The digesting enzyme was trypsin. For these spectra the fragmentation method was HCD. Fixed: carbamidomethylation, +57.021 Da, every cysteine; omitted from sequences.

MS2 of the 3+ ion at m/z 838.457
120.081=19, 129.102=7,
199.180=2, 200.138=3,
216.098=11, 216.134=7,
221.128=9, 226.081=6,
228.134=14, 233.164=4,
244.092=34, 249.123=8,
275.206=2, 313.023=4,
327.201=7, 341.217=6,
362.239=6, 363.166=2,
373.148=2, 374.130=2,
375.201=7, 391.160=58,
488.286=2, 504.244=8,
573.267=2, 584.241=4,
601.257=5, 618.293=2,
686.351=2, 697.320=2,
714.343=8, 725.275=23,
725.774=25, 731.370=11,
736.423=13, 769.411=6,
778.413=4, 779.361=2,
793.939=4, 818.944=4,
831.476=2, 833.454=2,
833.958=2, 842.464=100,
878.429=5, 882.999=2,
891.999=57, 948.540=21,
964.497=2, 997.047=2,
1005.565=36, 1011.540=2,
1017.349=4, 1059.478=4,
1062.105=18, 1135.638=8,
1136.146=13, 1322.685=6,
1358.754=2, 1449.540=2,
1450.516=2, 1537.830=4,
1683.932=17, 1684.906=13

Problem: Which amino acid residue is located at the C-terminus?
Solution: That is lysine (K).

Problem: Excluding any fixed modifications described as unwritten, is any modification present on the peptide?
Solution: No, none to report.

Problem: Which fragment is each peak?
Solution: y2 +KK = 275.206 | y3 +S = 362.239 | y12 = 1358.754 | y13²⁺ +I = 736.423 | y14²⁺ +D = 793.939 | y15 +P = 1683.932 | y15²⁺ = 842.464 | y16²⁺ +V = 891.999 | y17²⁺ +L = 948.540 | y18²⁺ +N = 1005.565 | y19²⁺ +L = 1062.105 | y20²⁺ +F = 1135.638 | b2 +NE = 244.092 | b3 +F = 391.160 | b4 +L = 504.244 | b6 +NL = 731.370 | y1-H2O = 129.102 | y15-H2O²⁺ = 833.454 | y15-NH3²⁺ = 833.958 | y16-H2O²⁺ = 882.999 | y18-NH3²⁺ = 997.047 | b2-H2O = 226.081 | b3-H2O = 373.148 | b3-NH3 = 374.130 | b5-NH3 = 601.257 | b6-NH3 = 714.343 | a2 = 216.098 | a3 = 363.166 | internal-LN-CO = 200.138 | internal-SK = 216.134 | internal-LN = 228.134 | internal-NLV = 327.201 | internal-LNL = 341.217 | internal-FLN = 375.201 | internal-FLNL = 488.286 | immonium F = 120.081 | y20²⁺ iso1 = 1136.146

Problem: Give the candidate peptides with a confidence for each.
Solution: NEFLNLVPDIEEIRPSSVVSKK
Conf.: near certain, 99%

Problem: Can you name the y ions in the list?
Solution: y2, y3, y12, y13, y14, y15, y16, y17, y18, y19 and y20.

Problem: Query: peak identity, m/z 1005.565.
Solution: mz=1005.565; ion=y18²⁺; description=the last 18 residues (NLVPDIEEIRPSSVVSKK), charge 2+

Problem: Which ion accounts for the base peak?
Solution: m/z 842.464 is y15²⁺: the last 15 residues (PDIEEIRPSSVVSKK), charge 2+.